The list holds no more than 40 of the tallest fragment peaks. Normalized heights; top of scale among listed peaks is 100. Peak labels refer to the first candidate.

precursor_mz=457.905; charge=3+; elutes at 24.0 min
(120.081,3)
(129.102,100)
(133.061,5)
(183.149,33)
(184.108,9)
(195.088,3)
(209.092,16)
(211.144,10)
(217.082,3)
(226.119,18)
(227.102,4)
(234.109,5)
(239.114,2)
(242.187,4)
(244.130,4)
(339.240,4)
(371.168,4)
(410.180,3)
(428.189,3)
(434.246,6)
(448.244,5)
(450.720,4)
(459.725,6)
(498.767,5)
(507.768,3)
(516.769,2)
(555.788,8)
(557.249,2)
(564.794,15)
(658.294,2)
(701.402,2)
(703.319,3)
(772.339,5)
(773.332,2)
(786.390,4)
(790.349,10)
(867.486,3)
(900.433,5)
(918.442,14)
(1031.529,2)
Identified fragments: y1 +N = 133.061, y2 +T = 234.109, y3 +H = 371.168, y4 +G = 428.189, y6 +FQ = 703.319, y7 +S = 790.349, y8 +K = 918.442, y8^2 = 459.725, y9 +I = 1031.529, y10^2 +P = 564.794, b2 +DK = 244.130, y2-NH3 = 217.082, y4-H2O = 410.180, y7-H2O = 772.339, y8-H2O = 900.433, y8-H2O^2 = 450.720, y10-H2O^2 = 555.788, b2-H2O = 226.119, b2-NH3 = 227.102, int KPI = 339.240, int PIKSFQ = 701.402, imm(F) = 120.081
Likeliest peptide: DKPIKSFQGHTN (prob. 0.98)
PTMs: none; Formula: C60H94N18O19; Calculated mass: 1370.6943 Da; Matched intensity: 38%; Bond coverage: 9 of 11; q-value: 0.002; Taxon: Trichoplusia ni; Peptide ends: one end was not made by the enzyme

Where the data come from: Source organism: Trichoplusia ni. Experimental condition: strain: High Five cells; material: purified recombinant human UBR4/KCMF1/CALM1 complex with copurified insect proteins; extract: HisTrap affinity and size-exclusion purification. Enzyme: Asp-N. Spectra were recorded on Orbitrap Exploris 480 using HCD fragmentation.